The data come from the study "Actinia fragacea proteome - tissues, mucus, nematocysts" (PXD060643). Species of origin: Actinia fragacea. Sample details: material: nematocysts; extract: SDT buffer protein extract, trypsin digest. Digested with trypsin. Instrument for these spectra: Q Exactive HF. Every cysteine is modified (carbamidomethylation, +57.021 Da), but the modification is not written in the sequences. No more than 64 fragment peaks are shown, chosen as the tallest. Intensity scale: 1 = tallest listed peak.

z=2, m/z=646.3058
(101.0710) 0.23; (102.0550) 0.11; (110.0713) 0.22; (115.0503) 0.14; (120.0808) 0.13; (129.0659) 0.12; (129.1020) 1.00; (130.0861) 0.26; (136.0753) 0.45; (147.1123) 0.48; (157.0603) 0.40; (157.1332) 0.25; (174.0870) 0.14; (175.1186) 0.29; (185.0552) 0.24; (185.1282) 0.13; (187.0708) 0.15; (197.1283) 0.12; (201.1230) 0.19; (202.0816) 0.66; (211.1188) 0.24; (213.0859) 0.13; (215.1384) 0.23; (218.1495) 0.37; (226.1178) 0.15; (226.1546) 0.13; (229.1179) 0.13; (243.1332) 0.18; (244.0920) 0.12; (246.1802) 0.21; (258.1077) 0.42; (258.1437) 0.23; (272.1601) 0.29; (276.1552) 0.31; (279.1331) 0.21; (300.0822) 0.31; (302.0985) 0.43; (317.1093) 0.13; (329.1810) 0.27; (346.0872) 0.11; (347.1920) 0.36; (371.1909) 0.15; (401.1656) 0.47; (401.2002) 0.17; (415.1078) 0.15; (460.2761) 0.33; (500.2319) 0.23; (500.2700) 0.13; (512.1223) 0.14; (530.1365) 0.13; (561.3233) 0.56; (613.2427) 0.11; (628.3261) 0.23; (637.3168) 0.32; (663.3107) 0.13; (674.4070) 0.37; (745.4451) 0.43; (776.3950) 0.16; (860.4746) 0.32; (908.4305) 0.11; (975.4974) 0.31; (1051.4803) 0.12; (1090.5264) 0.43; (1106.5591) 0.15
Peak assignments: 147.1123 [y1+], 218.1495 [y2+], 347.1920 [y3+], 460.2761 [y4+], 561.3233 [y5+], 674.4070 [y6+], 745.4451 [y7+], 860.4746 [y8+], 975.4974 [y9+], 1090.5264 [y10+], 202.0816 [b2+], 317.1093 [b3+], 129.1020 [y1-H2O+], 130.0861 [y1-NH3+], 201.1230 [y2-NH3+], 329.1810 [y3-H2O+], 185.0552 [b2-NH3+], 300.0822 [b3-NH3+], 415.1078 [b4-NH3+], 530.1365 [b5-NH3+], 174.0870 [a2+], 302.0985 [internal DDA], 346.0872 [internal DDD], 401.2002 [internal DALT], 102.0550 [Imm-E]
Potential peptides:
  SNDDDALTIEAK (confident)
Mods: none
Formula: C52H86N14O24
Theoretical neutral mass: 1290.5939 Da
Cleavages seen: 10 of 11
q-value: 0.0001
Source protein: Nesprin-1-like (LOC116308019, A0A6P8J3K3)
Position in protein: 12245-12256